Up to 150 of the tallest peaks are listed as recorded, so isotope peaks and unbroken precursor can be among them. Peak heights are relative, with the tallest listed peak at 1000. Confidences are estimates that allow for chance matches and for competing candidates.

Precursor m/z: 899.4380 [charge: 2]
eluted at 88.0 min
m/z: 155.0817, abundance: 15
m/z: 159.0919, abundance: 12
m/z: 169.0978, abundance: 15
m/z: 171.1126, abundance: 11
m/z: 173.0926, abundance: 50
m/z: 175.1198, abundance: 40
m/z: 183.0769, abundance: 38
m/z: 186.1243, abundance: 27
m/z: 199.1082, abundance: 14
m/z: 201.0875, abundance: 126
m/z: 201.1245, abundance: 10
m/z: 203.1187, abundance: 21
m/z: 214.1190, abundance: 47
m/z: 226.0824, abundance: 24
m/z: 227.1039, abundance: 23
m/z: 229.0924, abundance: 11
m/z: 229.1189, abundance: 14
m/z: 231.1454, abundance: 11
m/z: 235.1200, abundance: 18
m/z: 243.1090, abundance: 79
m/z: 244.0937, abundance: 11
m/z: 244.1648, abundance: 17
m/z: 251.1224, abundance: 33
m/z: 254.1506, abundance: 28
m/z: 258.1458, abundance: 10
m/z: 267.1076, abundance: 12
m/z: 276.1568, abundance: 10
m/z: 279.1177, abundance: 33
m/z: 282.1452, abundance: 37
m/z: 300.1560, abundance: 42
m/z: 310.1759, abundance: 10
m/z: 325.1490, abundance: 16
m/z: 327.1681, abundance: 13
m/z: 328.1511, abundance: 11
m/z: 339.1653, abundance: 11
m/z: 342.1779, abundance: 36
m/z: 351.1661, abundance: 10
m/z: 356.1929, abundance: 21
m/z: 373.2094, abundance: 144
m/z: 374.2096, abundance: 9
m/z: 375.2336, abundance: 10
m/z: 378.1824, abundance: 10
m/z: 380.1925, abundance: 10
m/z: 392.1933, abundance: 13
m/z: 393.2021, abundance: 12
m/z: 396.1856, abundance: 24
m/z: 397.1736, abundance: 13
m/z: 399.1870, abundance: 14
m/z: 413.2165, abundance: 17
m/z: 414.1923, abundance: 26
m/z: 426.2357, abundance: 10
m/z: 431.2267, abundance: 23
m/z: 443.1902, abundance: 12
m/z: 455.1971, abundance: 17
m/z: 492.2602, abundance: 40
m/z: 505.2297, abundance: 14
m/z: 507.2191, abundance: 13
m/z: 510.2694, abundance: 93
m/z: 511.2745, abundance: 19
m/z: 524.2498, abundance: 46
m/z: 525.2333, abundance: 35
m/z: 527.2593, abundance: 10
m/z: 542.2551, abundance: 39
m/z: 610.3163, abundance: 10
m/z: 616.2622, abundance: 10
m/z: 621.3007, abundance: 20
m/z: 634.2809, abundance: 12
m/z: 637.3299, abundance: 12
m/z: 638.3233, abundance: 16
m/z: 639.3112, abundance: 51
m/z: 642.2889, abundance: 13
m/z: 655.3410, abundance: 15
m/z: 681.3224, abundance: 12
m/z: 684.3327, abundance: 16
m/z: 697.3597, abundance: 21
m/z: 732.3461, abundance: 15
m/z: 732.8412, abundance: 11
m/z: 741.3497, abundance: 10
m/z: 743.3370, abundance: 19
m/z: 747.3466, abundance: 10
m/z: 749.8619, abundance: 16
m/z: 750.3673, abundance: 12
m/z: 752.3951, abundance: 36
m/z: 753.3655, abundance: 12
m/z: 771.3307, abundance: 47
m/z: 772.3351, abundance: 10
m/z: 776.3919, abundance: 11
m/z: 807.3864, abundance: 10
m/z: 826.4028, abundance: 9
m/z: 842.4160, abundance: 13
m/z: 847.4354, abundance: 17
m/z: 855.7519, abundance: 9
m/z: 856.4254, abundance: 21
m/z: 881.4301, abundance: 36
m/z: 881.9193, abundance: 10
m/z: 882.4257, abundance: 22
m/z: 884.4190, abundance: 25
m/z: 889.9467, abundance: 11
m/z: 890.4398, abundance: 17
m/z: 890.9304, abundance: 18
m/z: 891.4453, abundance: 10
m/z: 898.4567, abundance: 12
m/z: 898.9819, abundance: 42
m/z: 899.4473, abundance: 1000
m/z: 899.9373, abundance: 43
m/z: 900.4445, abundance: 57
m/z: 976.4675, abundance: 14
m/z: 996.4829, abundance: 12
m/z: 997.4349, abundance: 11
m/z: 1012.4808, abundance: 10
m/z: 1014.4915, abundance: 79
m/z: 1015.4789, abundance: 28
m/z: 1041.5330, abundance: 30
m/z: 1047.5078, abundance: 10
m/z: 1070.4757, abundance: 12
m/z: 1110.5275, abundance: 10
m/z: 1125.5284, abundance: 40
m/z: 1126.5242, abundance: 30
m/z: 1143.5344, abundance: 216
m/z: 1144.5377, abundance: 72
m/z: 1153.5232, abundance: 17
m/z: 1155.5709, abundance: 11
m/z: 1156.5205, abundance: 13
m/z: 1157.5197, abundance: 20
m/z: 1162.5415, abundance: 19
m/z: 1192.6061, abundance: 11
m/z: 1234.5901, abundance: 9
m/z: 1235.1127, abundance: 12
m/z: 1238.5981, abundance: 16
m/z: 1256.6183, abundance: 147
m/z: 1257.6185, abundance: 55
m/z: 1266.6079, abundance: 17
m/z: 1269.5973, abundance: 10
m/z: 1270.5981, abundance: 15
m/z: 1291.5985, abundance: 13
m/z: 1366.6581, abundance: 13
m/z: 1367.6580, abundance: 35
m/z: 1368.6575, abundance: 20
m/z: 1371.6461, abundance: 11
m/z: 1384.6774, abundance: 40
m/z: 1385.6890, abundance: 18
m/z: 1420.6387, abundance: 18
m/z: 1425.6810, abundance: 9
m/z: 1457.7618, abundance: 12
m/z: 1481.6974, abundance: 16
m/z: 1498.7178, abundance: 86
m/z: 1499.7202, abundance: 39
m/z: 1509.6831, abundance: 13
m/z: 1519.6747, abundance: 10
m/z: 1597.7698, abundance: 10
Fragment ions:
ion	m/z
y2+	276.16
y3+	373.21
y4+	510.27
y5+	639.31
y6+	752.40
y8+	1014.49
y9+	1143.53
y10+	1256.62
y11+	1384.68
y12+	1498.72
y12++	749.86
b2+	201.09
b3+	300.16
b5+	542.26
b6+	655.34
y2-H2O+	258.15
y4-H2O+	492.26
y5-H2O+	621.30
y8-H2O+	996.48
y9-H2O+	1125.53
y10-H2O+	1238.60
y11-H2O+	1366.66
y11-NH3+	1367.66
y11-NH3++	684.33
y12-NH3+	1481.70
y12-NH3++	741.35
y14-NH3++	826.40
b2-H2O+	183.08
b3-H2O+	282.15
b4-H2O+	396.19
b4-NH3+	397.17
b5-H2O+	524.25
b5-NH3+	525.23
b6-H2O+	637.33
b11-H2O+	1270.60
a2+	173.09
precursor-H2O++	890.44
precursor-NH3++	890.93
int(AV)	171.11
int(VN-CO)	186.12
int(PE-CO)	199.11
int(VN)	214.12
int(PE)	227.10
int(HP)	235.12
int(NQ)	243.11
int(EH)	267.11
int(VNQ)	342.18
int(NQI)	356.19
int(IEH)	380.19
int(AVNQ)	413.22
int(IEDF)	505.23
int(FIEH)	527.26
y3+ M+1	374.21
y4+ M+1	511.27
y12++ M+1	750.37
y9-H2O+ M+1	1126.52
y9+ M+1	1144.54
y10+ M+1	1257.62
y11-NH3+ M+1	1368.66
y11+ M+1	1385.69
y12+ M+1	1499.72
Leading candidate: EAVNQIEDFIEHPEK (confident)
Elemental formula: C79H120N20O28; Explained intensity: 48%; Cleavages seen: 11 of 14; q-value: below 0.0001; Observed mass: 1796.861 Da; Order not shown by the fragments: E1-A2, D8-F9, E14-K15

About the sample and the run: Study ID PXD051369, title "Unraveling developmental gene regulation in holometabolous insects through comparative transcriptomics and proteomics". Material from Bombyx mori was analysed. Experimental condition: material: whole animal; time: pupa, day 3 post-pupation; stage: pupa. Digestion was done with trypsin. The spectra come from Orbitrap Exploris 480, and fragmentation was by HCD.